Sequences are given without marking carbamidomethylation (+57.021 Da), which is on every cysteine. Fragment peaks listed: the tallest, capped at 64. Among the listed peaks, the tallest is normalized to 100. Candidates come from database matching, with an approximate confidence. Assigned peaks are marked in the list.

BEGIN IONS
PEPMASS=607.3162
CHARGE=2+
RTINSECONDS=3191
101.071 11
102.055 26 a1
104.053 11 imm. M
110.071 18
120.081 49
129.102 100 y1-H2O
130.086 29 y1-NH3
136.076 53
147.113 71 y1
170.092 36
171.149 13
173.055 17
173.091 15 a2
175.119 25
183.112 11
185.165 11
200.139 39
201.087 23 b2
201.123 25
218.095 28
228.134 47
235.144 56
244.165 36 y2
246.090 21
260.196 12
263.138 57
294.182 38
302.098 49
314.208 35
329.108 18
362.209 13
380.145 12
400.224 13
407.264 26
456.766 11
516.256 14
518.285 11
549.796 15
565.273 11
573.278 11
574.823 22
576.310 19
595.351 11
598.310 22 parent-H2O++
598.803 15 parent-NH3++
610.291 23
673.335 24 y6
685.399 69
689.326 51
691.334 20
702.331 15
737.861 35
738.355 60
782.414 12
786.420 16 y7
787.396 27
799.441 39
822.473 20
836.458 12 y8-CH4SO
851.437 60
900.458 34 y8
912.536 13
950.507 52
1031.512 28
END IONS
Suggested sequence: EAINIM[Oxidation]NPAPK
Certainty: high
Mods: oxidation on M6
Molecular formula: C52H88N14O17S
Monoisotopic mass: 1212.6173 Da
Precursor mass error: +0.5 ppm
Explained intensity: 24%
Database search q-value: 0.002

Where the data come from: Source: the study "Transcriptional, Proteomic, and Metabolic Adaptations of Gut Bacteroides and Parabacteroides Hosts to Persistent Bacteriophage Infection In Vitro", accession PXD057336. Digestion was done with trypsin. Instrument and fragmentation method: Orbitrap Exploris 480, HCD.